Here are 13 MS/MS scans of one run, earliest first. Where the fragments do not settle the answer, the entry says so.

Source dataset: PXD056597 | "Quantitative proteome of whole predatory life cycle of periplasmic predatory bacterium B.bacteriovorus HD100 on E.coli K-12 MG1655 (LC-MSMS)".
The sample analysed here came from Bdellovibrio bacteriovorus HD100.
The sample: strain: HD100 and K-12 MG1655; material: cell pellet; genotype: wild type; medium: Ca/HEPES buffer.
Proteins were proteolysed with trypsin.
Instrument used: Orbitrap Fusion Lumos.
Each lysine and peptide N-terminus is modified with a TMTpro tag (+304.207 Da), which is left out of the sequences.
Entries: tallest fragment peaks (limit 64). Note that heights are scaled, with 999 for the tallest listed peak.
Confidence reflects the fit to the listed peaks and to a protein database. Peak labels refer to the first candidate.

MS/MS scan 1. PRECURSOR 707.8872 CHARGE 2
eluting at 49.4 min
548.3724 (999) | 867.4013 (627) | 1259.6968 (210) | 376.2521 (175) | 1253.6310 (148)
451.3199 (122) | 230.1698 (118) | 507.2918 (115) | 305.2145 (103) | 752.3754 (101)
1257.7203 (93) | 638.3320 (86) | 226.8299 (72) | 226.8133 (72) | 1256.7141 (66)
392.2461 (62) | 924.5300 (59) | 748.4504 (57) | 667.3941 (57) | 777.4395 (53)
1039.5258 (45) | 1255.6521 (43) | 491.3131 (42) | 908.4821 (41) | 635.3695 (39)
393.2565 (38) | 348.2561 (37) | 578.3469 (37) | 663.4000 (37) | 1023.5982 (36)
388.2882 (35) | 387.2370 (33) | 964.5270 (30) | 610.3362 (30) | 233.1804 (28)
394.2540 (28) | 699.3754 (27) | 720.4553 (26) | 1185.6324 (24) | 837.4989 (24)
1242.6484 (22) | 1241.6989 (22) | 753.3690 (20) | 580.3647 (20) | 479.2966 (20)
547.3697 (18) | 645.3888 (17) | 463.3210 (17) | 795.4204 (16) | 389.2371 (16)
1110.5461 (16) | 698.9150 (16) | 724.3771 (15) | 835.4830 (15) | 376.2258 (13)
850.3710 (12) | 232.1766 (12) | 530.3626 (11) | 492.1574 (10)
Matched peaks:
* 305.2145 = cleaved tag
* 348.2561 = a(1)
* 376.2521 = b(1)
* 451.3199 = y(1)
* 479.2966 = a(2)
* 492.1574 = MMND internal
* 507.2918 = b(2)
* 530.3626 = y(2)-H2O
* 548.3724 = y(2)
* 610.3362 = a(3)
* 638.3320 = b(3)
* 645.3888 = y(3)-H2O
* 663.4000 = y(3)
* 699.3754 = precursor-NH3 2+
* 724.3771 = a(4)
* 752.3754 = b(4)
* 777.4395 = y(4)
* 850.3710 = b(5)-NH3
* 867.4013 = b(5)
* 908.4821 = y(5)
* 1039.5258 = y(6)
Leading candidate: AMMNDPK
Probability: 99%
Mass error: -0.5 ppm; Protein's organism: Bdellovibrio bacteriovorus; Precursor neutral mass: 1413.760 Da; Stretches of unproven order: none
Further peaks fit a co-eluting peptide: SVSGLSEK [z=2] - b(2) 491.3131, b(3) 578.3469, y(2) 580.3647, b(4) 635.3695, y(3) 667.3941, b(5) 748.4504, b(6) 835.4830, y(5) 837.4989, y(6) 924.5300, b(7) 964.5270, y(7) 1023.5982

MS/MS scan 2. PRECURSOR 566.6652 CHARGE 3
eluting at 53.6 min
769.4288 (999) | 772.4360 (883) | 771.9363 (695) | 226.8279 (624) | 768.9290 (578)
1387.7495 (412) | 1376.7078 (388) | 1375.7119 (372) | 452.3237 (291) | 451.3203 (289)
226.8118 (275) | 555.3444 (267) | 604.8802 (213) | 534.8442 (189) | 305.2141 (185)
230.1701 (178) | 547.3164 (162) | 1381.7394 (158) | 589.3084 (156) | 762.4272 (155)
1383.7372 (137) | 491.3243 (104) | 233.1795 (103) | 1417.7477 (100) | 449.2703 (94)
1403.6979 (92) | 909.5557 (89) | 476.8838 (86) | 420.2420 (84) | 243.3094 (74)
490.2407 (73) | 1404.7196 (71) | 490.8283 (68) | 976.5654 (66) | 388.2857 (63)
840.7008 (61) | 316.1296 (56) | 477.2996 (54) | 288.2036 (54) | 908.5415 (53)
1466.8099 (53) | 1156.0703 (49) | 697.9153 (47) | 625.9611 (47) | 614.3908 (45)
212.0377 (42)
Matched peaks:
* 305.2141 = cleaved tag
* 449.2703 = b(2)
* 490.2407 = y(3)
* 490.8283 = b(4) 2+
* 555.3444 = b(5) 2+
* 589.3084 = y(4)
* 604.8802 = b(6) 2+
* 697.9153 = b(7) 2+
* 762.4272 = b(8) 2+
Leading candidate: SGVKEVWER
Probability: 90%
Mass error: -1.2 ppm; Protein's organism: Bdellovibrio bacteriovorus; Precursor neutral mass: 1696.974 Da; Stretches of unproven order: S1-G2, V3-K4

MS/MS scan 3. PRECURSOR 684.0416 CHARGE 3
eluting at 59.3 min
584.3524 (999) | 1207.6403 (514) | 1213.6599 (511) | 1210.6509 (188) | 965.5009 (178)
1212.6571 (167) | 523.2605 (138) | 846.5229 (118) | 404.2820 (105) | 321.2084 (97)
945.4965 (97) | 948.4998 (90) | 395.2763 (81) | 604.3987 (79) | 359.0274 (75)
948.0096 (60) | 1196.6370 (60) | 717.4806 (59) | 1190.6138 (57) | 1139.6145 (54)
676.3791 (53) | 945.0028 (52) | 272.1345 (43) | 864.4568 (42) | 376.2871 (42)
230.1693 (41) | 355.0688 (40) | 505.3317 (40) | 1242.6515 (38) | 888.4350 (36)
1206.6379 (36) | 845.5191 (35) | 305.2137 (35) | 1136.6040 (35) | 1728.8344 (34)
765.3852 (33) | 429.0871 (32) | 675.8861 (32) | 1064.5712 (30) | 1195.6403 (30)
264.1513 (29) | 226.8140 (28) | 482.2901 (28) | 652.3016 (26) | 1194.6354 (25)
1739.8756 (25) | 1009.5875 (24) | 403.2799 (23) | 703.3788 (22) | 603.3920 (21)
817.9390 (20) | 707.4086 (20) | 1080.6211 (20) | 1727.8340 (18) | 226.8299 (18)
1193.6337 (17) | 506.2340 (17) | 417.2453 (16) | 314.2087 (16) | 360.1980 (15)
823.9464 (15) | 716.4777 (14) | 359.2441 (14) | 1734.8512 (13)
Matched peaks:
* 305.2137 = cleaved tag
* 417.2453 = y(3)
* 703.3788 = b(6) 2+
* 888.4350 = y(7)
Leading candidate: FYKDENVELER
Probability: 90%
Mass error: +0.1 ppm; Precursor neutral mass: 2049.103 Da; Stretches of unproven order: F1-D4, E5-N6, V7-E8, L9-R11
Further peaks fit a co-eluting peptide: VTVIEYANR [z=2] - y(3) 360.1980, b(2) 505.3317, y(4) 523.2605, b(3) 604.3987, y(5) 652.3016, b(4) 717.4806, y(6) 765.3852, b(5) 846.5229, y(7) 864.4568, y(8) 965.5009, b(6) 1009.5875, b(7) 1080.6211

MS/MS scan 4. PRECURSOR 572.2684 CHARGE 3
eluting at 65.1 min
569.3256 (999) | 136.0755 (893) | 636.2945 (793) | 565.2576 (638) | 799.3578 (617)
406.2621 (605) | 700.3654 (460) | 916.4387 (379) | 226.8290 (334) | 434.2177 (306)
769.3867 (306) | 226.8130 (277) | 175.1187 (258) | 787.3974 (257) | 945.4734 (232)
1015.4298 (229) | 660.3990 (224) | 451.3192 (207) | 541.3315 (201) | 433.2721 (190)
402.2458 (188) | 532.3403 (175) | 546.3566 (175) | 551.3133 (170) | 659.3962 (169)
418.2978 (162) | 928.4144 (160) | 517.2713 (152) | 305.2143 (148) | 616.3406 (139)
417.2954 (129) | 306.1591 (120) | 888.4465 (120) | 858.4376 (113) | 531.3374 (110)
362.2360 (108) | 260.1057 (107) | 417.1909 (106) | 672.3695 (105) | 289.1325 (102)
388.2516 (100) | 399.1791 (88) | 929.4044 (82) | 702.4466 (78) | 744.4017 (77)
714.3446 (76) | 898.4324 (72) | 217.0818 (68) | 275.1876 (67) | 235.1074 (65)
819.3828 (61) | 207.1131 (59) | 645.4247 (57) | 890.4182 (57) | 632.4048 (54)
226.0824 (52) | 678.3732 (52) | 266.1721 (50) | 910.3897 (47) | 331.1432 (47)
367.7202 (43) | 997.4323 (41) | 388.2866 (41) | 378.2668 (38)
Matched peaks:
* 136.0755 = Y immonium
* 175.1187 = y(1)
* 207.1131 = YA-CO internal
* 217.0818 = SE internal
* 235.1074 = YA internal
* 260.1057 = MQ internal
* 289.1325 = y(2)-NH3
* 305.2143 = cleaved tag
* 306.1591 = y(2)
* 331.1432 = AMQ internal
* 378.2668 = a(1)
* 406.2621 = b(1)
* 417.1909 = y(3)-NH3
* 434.2177 = y(3)
* 541.3315 = a(2)
* 551.3133 = b(2)-H2O
* 565.2576 = y(4)
* 569.3256 = b(2)
* 636.2945 = y(5)
* 672.3695 = a(3)
* 700.3654 = b(3)
* 769.3867 = b(4)-H2O
* 787.3974 = b(4)
* 799.3578 = y(6)
* 888.4465 = a(5)
* 898.4324 = b(5)-H2O
* 910.3897 = y(7)-H2O
* 916.4387 = b(5)
* 1015.4298 = y(8)
Leading candidate: TYMSEYAMQMR
Probability: 99%
Mass error: -0.9 ppm; Protein's organism: Bdellovibrio bacteriovorus; Precursor neutral mass: 1713.783 Da; Stretches of unproven order: none

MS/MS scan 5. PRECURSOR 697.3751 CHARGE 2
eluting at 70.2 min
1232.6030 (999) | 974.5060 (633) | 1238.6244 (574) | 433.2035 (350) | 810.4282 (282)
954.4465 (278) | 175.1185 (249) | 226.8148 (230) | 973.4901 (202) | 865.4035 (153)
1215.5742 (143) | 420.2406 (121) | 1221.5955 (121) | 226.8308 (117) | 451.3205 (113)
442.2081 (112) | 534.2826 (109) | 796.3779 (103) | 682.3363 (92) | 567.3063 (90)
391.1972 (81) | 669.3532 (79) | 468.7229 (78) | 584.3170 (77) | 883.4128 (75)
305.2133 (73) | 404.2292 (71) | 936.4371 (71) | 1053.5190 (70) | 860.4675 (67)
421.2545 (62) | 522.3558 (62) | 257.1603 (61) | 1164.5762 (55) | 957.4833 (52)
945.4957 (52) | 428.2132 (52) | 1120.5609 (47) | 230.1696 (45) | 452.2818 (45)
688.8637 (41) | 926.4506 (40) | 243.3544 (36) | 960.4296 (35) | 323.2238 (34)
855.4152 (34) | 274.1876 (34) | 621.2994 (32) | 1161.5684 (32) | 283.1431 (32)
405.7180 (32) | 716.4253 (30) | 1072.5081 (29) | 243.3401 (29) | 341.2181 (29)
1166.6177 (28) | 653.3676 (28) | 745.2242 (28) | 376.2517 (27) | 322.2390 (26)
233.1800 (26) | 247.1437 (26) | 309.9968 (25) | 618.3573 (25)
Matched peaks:
* 175.1185 = y(1)
* 257.1603 = y(2)-NH3
* 274.1876 = y(2)
* 305.2133 = cleaved tag
* 391.1972 = NYI internal
* 404.2292 = y(3)-NH3
* 420.2406 = b(1)
* 421.2545 = y(3)
* 534.2826 = b(2)
* 584.3170 = y(4)
* 669.3532 = a(3)
* 688.8637 = precursor-NH3 2+
* 810.4282 = b(4)
* 860.4675 = y(6)
* 945.4957 = a(5)
* 957.4833 = y(7)-NH3
* 973.4901 = b(5)
* 974.5060 = y(7)
* 1120.5609 = b(6)
Leading candidate: DNYIYFVR
Probability: 99%
Mass error: -0.4 ppm; Protein's organism: Bdellovibrio bacteriovorus; Precursor neutral mass: 1392.736 Da; Stretches of unproven order: Y3-I4

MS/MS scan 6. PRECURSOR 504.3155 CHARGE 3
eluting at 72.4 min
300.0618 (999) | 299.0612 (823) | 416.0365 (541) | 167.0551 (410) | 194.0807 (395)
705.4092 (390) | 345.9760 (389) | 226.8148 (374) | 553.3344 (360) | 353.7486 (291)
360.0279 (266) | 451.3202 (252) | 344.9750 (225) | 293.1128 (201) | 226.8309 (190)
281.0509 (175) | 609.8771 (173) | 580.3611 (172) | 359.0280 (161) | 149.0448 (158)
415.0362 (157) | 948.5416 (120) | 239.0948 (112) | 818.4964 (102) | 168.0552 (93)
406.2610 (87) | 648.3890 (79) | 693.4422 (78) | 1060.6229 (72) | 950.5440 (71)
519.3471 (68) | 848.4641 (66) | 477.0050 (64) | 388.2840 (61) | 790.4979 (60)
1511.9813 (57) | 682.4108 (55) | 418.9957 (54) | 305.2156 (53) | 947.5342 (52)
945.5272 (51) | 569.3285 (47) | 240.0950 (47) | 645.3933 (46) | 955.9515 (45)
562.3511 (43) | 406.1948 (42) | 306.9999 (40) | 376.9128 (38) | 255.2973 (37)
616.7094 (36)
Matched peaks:
* 305.2156 = cleaved tag
* 406.2610 = b(1)
* 451.3202 = y(1)
* 519.3471 = b(2)
* 553.3344 = y(7) 2+
* 562.3511 = y(2)-H2O
* 580.3611 = y(2)
* 648.3890 = b(3)
* 693.4422 = y(3)
* 705.4092 = b(4)
* 790.4979 = a(5)
* 818.4964 = b(5)
* 1060.6229 = b(7)
Leading candidate: TLEGIIEK
Probability: 99%
Mass error: -1.1 ppm; Protein's organism: Bdellovibrio bacteriovorus; Precursor neutral mass: 1509.925 Da; Stretches of unproven order: none

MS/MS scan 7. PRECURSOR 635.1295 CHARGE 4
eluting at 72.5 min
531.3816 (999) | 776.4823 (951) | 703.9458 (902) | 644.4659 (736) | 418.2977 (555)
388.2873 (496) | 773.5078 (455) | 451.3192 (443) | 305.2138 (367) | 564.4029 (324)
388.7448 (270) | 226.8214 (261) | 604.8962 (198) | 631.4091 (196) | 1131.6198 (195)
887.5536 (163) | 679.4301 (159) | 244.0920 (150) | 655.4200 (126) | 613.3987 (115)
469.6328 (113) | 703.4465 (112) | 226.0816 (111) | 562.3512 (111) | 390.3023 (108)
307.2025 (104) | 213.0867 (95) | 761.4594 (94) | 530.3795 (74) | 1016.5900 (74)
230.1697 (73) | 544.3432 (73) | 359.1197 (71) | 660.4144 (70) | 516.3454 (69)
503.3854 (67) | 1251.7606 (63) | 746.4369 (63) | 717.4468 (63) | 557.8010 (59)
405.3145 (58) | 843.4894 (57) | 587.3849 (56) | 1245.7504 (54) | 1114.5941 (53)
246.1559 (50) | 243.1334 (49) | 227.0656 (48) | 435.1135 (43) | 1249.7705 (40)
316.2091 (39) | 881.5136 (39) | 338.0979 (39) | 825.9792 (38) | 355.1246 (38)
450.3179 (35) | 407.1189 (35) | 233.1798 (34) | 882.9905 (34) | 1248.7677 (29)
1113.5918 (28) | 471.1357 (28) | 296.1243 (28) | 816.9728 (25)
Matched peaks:
* 213.0867 = DP internal
* 226.0816 = EN-H2O internal
* 243.1334 = LE internal
* 244.0920 = EN internal
* 305.2138 = cleaved tag
* 359.1197 = NED internal
* 388.7448 = y(4) 2+
* 390.3023 = a(1)
* 418.2977 = b(1)
* 451.3192 = y(1)
* 469.6328 = y(7) 3+
* 503.3854 = a(2)
* 531.3816 = b(2)
* 564.4029 = y(2)
* 604.8962 = y(5) 2+
* 613.3987 = PTK-H2O internal
* 631.4091 = PTK internal
* 644.4659 = b(3)
* 655.4200 = y(6) 2+
* 679.4301 = y(3)
* 703.9458 = y(7) 2+
* 746.4369 = DPTK internal
* 761.4594 = y(8) 2+
* 773.5078 = b(4)
* 776.4823 = y(4)
* 816.9728 = y(9)-H2O 2+
* 825.9792 = y(9) 2+
* 843.4894 = PTKPD internal
* 881.5136 = b(10) 2+
* 887.5536 = b(5)
* 1016.5900 = b(6)
* 1114.5941 = b(7)-NH3
* 1131.6198 = b(7)
Leading candidate: LILENEDPTKPDLK
Probability: 99%
Mass error: -1.8 ppm; Protein's organism: Bdellovibrio bacteriovorus; Precursor neutral mass: 2536.489 Da; Stretches of unproven order: none

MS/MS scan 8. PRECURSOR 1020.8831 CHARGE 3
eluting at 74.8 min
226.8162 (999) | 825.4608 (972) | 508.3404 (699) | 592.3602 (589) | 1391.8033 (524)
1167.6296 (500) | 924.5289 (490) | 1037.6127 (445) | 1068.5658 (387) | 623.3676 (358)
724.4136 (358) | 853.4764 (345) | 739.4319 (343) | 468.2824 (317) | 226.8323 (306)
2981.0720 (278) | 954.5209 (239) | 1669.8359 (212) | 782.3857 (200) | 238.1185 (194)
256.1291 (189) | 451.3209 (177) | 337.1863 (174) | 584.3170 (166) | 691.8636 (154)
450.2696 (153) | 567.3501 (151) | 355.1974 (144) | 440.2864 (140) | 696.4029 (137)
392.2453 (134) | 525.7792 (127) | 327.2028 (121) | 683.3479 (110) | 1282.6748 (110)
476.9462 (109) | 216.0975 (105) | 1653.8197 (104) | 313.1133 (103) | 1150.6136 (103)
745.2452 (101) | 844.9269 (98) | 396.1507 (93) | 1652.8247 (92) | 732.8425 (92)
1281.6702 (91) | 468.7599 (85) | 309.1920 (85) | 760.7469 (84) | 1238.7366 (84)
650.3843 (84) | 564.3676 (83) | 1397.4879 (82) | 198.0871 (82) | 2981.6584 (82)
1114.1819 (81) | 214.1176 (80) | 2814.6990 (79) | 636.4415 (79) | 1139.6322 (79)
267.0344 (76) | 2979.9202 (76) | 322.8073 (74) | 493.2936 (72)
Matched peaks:
* 198.0871 = NT-H2O internal
* 214.1176 = NV internal
* 216.0975 = NT internal
* 238.1185 = PGT-H2O internal
* 256.1291 = PGT internal
* 355.1974 = PGTV internal
* 392.2453 = b(1)
* 451.3209 = y(1)
* 468.2824 = PGTVL internal
* 493.2936 = b(2)
* 508.3404 = y(2)
* 564.3676 = a(3)
* 567.3501 = PGTVLV internal
* 592.3602 = b(3)
* 623.3676 = y(3)
* 696.4029 = y(11) 2+
* 724.4136 = y(4)
* 739.4319 = b(4)
* 825.4608 = y(5)
* 853.4764 = b(5)
* 924.5289 = y(6)
* 954.5209 = b(6)
* 1037.6127 = y(7)
* 1068.5658 = b(7)
* 1139.6322 = a(8)
* 1150.6136 = b(8)-NH3
* 1167.6296 = b(8)
* 1281.6702 = b(9)
* 1282.6748 = b(9) iso1
* 1391.8033 = y(11)
* 1669.8359 = b(13)
Leading candidate: STVFNTNVNTDTAPGTVLVTTDGK
Probability: 99%
Mass error: +0.1 ppm; Protein's organism: Bdellovibrio bacteriovorus; Precursor neutral mass: 3059.627 Da; Stretches of unproven order: T10-A13, P14-V17

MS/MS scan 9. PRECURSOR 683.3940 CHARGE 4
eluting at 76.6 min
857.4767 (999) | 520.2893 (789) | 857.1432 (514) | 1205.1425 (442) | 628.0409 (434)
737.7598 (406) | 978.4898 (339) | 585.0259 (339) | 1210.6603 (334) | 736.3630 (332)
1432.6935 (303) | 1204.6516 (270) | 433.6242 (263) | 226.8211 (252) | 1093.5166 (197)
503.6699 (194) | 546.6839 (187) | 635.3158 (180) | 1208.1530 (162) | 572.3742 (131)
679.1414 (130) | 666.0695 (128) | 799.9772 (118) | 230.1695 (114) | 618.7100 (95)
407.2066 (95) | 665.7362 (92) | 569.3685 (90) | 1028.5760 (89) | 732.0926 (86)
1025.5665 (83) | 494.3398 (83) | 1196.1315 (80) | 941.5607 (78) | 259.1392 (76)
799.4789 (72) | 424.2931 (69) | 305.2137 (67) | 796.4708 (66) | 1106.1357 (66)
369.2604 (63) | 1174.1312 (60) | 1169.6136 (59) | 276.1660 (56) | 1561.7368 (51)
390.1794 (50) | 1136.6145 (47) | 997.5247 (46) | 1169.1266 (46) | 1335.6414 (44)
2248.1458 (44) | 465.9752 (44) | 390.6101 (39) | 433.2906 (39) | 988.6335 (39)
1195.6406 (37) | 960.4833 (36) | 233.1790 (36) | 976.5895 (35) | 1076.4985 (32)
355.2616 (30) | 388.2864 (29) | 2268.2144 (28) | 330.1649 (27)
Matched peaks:
* 259.1392 = y(2)-NH3
* 276.1660 = y(2)
* 305.2137 = cleaved tag
* 330.1649 = LTD internal
* 369.2604 = b(1) 2+
* 390.1794 = y(3)-NH3
* 390.6101 = b(2) 3+
* 407.2066 = y(3)
* 433.6242 = b(3) 3+
* 465.9752 = b(4) 3+
* 503.6699 = b(5) 3+
* 520.2893 = y(4)
* 546.6839 = b(6) 3+
* 585.0259 = b(7) 3+
* 628.0409 = b(8) 3+
* 635.3158 = y(5)
* 665.7362 = b(9) 3+
* 666.0695 = b(9) 3+ iso1
* 679.1414 = precursor-NH3 4+
* 736.3630 = y(6)
* 737.7598 = b(11) 3+
* 941.5607 = b(8) 2+
* 960.4833 = y(8)-H2O
* 978.4898 = y(8)
* 997.5247 = y(14) 2+
* 1076.4985 = y(9)-NH3
* 1093.5166 = y(9)
* 1106.1357 = b(11) 2+
* 1335.6414 = y(11)
* 1432.6935 = y(12)
* 1561.7368 = y(13)
Leading candidate: KKEPLEDELTDIMTR
Probability: 65%
Lower-ranked matches: KKEPLEDELTDLMTR (confidence 35%)
Precursor neutral mass: 2729.547 Da

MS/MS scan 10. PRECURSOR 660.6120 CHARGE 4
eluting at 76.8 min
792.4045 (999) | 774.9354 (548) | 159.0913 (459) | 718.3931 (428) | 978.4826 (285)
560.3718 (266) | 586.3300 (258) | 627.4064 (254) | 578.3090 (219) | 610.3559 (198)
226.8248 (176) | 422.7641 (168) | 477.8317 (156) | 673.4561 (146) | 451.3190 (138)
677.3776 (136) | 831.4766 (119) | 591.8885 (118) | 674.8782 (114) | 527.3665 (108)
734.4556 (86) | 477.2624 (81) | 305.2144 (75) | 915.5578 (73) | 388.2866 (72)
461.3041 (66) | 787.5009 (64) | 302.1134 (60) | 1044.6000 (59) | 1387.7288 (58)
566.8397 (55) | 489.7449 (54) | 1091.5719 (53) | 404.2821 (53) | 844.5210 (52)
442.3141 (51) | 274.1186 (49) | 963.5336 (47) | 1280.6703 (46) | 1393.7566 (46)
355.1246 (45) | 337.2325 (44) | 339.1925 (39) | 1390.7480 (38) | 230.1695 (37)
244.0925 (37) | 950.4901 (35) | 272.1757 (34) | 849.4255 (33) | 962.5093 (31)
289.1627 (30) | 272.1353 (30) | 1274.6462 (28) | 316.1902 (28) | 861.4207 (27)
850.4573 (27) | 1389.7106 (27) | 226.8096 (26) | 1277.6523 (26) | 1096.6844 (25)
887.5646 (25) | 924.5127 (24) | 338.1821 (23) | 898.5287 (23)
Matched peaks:
* 159.0913 = W immonium
* 272.1353 = y(2)-NH3
* 274.1186 = DW-CO internal
* 289.1627 = y(2)
* 302.1134 = DW internal
* 305.2144 = cleaved tag
* 477.2624 = b(2)
* 566.8397 = y(7) 2+
* 578.3090 = b(3)
* 586.3300 = y(5)
* 610.3559 = y(8) 2+
* 674.8782 = y(9) 2+
* 677.3776 = b(4)
* 718.3931 = y(10) 2+
* 774.9354 = y(11) 2+
* 792.4045 = b(5)
* 831.4766 = y(12) 2+
* 924.5127 = y(13) 2+
* 950.4901 = a(6)
* 978.4826 = b(6)
* 1091.5719 = b(7)
Leading candidate: GDTVDWILSESNKPTVNR
Probability: 99%
Mass error: -0.9 ppm; Protein's organism: Bdellovibrio bacteriovorus; Precursor neutral mass: 2638.419 Da; Stretches of unproven order: G1-D2, N12-K13, P14-V16, N17-R18
Further peaks fit a co-eluting peptide: VGVINGAEQDVAEVAKK [z=4] - y(1) 451.3190, b(2) 461.3041, b(3) 560.3718, b(4) 673.4561, b(5) 787.5009, b(6) 844.5210, b(7) 915.5578, b(8) 1044.6000

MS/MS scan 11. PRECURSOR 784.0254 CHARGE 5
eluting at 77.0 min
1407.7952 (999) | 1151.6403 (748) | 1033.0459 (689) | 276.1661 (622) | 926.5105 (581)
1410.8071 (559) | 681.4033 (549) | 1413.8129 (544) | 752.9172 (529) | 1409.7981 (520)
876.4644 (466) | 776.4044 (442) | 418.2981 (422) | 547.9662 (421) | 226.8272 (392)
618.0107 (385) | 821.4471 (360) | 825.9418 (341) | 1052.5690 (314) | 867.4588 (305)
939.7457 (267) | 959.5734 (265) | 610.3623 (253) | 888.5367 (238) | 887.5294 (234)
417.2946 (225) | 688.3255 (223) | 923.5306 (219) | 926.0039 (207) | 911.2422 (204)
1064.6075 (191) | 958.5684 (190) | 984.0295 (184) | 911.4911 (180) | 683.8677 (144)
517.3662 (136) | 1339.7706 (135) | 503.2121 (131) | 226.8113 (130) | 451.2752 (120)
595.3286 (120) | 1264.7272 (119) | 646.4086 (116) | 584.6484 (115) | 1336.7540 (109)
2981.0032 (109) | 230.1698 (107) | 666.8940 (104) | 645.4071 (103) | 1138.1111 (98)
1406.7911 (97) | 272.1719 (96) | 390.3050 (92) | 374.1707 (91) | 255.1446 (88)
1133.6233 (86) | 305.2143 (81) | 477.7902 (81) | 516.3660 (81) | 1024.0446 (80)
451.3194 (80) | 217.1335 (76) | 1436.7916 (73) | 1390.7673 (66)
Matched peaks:
* 276.1661 = y(2)
* 305.2143 = cleaved tag
* 374.1707 = y(3)-NH3
* 390.3050 = a(1)
* 418.2981 = b(1)
* 503.2121 = y(4)-NH3
* 547.9662 = y(12) 3+
* 595.3286 = b(8) 2+
* 618.0107 = y(14) 3+
* 666.8940 = y(9) 2+
* 688.3255 = y(6)
* 752.9172 = y(11) 2+
* 776.4044 = b(12) 2+
* 821.4471 = y(12) 2+
* 825.9418 = b(13) 2+
* 867.4588 = b(14)-H2O 2+
* 876.4644 = b(14) 2+
* 926.0039 = b(15) 2+
* 926.5105 = y(14) 2+
* 984.0295 = y(15) 2+
* 1024.0446 = b(17)-H2O 2+
* 1033.0459 = b(17) 2+
* 1133.6233 = y(18) 2+
* 1138.1111 = b(19) 2+
Leading candidate: LGERDNISFGTGVTVVDPLHGDIVKPAEDTR
Probability: 90%
Mass error: -2.1 ppm; Protein's organism: Bdellovibrio bacteriovorus; Precursor neutral mass: 3915.091 Da; Stretches of unproven order: G2-S8, F9-G12, P18-L19, G21-D22, I23-K25, P26-D29, T30-R31
Further peaks fit a co-eluting peptide: IVELEAPQLPR [z=2] - y(2) 272.1719, b(2) 517.3662, y(5) 610.3623, b(3) 646.4086, y(6) 681.4033, b(5) 888.5367, y(8) 923.5306, b(6) 959.5734, y(9) 1052.5690, y(10) 1151.6403

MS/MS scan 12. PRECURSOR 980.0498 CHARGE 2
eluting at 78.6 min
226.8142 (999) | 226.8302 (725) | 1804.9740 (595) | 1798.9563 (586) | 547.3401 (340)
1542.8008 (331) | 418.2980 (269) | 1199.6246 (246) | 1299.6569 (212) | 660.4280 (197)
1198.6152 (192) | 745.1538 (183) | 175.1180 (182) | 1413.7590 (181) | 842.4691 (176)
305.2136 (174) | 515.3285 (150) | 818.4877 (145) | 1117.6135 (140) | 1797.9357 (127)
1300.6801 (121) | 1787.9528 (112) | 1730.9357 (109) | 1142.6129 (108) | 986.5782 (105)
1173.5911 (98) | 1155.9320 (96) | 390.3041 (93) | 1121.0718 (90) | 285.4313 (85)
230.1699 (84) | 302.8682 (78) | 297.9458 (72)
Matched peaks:
* 175.1180 = y(1)
* 305.2136 = cleaved tag
* 390.3041 = a(1)
* 418.2980 = b(1)
* 515.3285 = y(4)
* 547.3401 = b(2)
* 660.4280 = b(3)
* 818.4877 = b(5)
* 842.4691 = y(7)
* 986.5782 = b(7)
* 1117.6135 = b(8)
* 1198.6152 = y(11)
* 1199.6246 = y(11) iso1
* 1299.6569 = y(12)
Leading candidate: IEITGPAMPTEVQLR
Probability: 99%
Mass error: +1.0 ppm; Protein's organism: Bdellovibrio bacteriovorus; Precursor neutral mass: 1958.085 Da; Stretches of unproven order: P6-A7, P9-E11, V12-L14

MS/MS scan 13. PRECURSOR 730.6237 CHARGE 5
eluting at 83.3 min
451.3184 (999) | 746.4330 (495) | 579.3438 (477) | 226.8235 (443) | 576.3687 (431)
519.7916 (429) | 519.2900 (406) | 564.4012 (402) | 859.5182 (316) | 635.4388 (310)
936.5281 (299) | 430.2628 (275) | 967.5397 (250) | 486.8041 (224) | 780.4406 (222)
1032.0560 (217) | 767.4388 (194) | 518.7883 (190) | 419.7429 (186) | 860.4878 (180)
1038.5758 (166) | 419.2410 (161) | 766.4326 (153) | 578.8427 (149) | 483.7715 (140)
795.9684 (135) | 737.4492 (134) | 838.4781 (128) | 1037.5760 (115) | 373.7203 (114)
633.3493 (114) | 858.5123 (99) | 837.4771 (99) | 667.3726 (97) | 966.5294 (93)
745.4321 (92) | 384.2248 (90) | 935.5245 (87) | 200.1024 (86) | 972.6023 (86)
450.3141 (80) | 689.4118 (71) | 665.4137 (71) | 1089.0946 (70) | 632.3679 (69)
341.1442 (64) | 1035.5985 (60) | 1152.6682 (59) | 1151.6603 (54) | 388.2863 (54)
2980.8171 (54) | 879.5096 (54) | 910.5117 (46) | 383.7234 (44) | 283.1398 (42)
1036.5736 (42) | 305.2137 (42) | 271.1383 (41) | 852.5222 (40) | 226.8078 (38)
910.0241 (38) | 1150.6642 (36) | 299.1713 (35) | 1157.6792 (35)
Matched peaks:
* 283.1398 = PGQ internal
* 305.2137 = cleaved tag
* 341.1442 = PEN internal
* 451.3184 = y(1)
* 564.4012 = y(2)
* 576.3687 = b(5) 2+
* 635.4388 = y(3)
* 689.4118 = b(7) 2+
* 737.4492 = y(11) 2+
* 746.4330 = b(8) 2+
* 795.9684 = b(9) 2+
* 858.5123 = y(13) 2+
* 860.4878 = b(10) 2+
* 910.0241 = b(11) 2+
* 967.5397 = b(12) 2+
* 1032.0560 = b(13) 2+
Leading candidate: SLVDKPENVEVDEIPGQQTTLLALK
Probability: 99%
Mass error: +0.4 ppm; Protein's organism: Bdellovibrio bacteriovorus; Precursor neutral mass: 3648.082 Da; Stretches of unproven order: S1-K5, P6-E7, P15-L22
Further peaks fit a co-eluting peptide: AEGALLINAVGVDDVK [z=3] - b(4) 633.3493, y(3) 665.4137, y(4) 780.4406, b(6) 859.5182, y(5) 879.5096, y(6) 936.5281, b(7) 972.6023, y(7) 1035.5985, b(9) 1157.6792